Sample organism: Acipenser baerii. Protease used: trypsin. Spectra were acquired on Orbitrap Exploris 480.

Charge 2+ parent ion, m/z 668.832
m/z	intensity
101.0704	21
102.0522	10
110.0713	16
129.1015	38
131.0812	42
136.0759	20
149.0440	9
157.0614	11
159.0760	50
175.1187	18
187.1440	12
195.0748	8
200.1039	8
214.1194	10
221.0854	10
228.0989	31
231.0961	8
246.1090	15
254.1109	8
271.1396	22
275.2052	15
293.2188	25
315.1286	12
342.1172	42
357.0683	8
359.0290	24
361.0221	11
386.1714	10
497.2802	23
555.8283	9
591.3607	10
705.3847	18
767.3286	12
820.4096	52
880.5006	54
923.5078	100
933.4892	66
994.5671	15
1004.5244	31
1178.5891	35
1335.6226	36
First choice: SASSALDDSEVKK
ID confidence: 99%
Not ruled out: none in contention
Modifications: none | Elemental formula: C54H93N15O24 | Protein: Vesicle-associated membrane protein-associated protein B-like (Vapb, A0AAD8FUF8) | Order not shown by the fragments: S1-A2, D8-V11
Peak annotations:
933.4892: y_8
820.4096: y_7
159.0760: b_2
131.0812: a_2
129.1015: y_1-H2O
1178.5891: y_11
1004.5244: y_9
228.0989: b_3-H2O
705.3847: y_6
246.1090: b_3
275.2052: y_2
315.1286: b_4-H2O
386.1714: b_5-H2O